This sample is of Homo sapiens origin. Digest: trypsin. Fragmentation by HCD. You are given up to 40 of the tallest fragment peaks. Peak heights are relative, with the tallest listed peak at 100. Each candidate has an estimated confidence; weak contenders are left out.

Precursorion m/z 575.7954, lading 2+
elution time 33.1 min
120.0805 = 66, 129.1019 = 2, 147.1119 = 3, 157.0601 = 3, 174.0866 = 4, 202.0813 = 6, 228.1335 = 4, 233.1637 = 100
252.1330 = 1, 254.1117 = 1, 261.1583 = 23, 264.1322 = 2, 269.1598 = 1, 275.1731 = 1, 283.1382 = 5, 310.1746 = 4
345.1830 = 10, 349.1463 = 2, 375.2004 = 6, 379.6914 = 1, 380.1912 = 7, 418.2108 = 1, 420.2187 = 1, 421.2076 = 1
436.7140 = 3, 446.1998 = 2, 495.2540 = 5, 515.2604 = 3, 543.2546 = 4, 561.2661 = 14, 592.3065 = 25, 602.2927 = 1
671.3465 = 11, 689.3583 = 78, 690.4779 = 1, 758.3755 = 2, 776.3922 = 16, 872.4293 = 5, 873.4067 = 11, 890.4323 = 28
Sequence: FINSPPGQYK (confidence 99%)
Mods: none; Calculated monoisotopic mass: 1149.5819 Da; Matched intensity: 91%; Bonds covered: 7 of 9; Taxon: Homo sapiens; Residues whose order the peaks leave open: F1-I2, G7-Q8
Matched peaks: a2 = 233.1637, y6 = 689.3583, F immonium = 120.0805, y8 = 890.4323, y5 = 592.3065, b2 = 261.1583, y7 = 776.3922, y8-NH3 = 873.4067, y6^2 = 345.1830, int(PPGQ) = 380.1912, b3 = 375.2004, int(NS) = 202.0813, int(PGQ) = 283.1382, y8-H2O = 872.4293, y4 = 495.2540, int(PPGQY) = 543.2546, y2 = 310.1746, int(IN) = 228.1335, int(NS-CO) = 174.0866, y8-H2O^2 = 436.7140, y1 = 147.1119, int(GQY) = 349.1463, int(PGQY) = 446.1998, y7-H2O = 758.3755, y1-H2O = 129.1019, y7-H2O^2 = 379.6914, int(PPG) = 252.1330, y3-H2O = 420.2187, y3-NH3 = 421.2076